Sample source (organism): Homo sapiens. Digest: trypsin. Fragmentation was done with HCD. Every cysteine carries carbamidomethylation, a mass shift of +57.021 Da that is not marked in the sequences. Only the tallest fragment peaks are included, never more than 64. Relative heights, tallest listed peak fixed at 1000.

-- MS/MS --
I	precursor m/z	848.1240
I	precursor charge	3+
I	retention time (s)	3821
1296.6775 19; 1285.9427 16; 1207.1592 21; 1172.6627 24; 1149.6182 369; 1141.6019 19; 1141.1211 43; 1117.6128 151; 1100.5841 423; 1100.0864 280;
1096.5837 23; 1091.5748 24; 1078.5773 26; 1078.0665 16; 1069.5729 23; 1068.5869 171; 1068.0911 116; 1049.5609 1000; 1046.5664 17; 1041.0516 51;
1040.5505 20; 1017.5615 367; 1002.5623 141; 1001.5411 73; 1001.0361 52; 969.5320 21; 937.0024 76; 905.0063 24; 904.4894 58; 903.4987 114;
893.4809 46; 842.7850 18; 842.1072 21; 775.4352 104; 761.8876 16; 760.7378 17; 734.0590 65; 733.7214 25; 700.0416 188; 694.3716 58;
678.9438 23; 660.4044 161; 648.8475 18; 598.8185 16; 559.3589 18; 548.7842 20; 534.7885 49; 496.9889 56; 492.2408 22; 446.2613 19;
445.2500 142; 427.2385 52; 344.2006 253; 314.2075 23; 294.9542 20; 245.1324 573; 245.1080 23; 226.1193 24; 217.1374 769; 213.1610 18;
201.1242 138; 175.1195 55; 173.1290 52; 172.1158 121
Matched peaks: 1049.5609 is y19 2+, 217.1374 is a2, 245.1324 is b2, 1100.5841 is y20 2+ isotope, 1149.6182 is y21 2+, 1017.5615 is y19-CH4SO 2+, 1100.0864 is y20 2+, 344.2006 is b3, 1068.5869 is y20-CH4SO 2+ isotope, 660.4044 is y6, 1117.6128 is y21-CH4SO 2+, 445.2500 is b4, 1002.5623 is y9, 201.1242 is int(VT), 1068.0911 is y20-CH4SO 2+, 903.4987 is y8, 775.4352 is y7, 937.0024 is y17 2+, 1001.5411 is y18 2+ isotope, 175.1195 is y1, 173.1290 is int(VT-CO), 1001.0361 is y18 2+, 427.2385 is b4-H2O, 1041.0516 is y19-NH3 2+, 893.4809 is y16 2+, 733.7214 is y20 3+, 226.1193 is int(PQ), 1091.5748 is y20-NH3 2+, 1172.6627 is y11, 905.0063 is y17-CH4SO 2+, 314.2075 is int(IVT), 559.3589 is y5, 213.1610 is int(IV)
Proposed sequence: MIVTPQSNRPVM(ox)GIVQDTLTAVR (very strong)
Precursor neutral mass: 2541.350 Da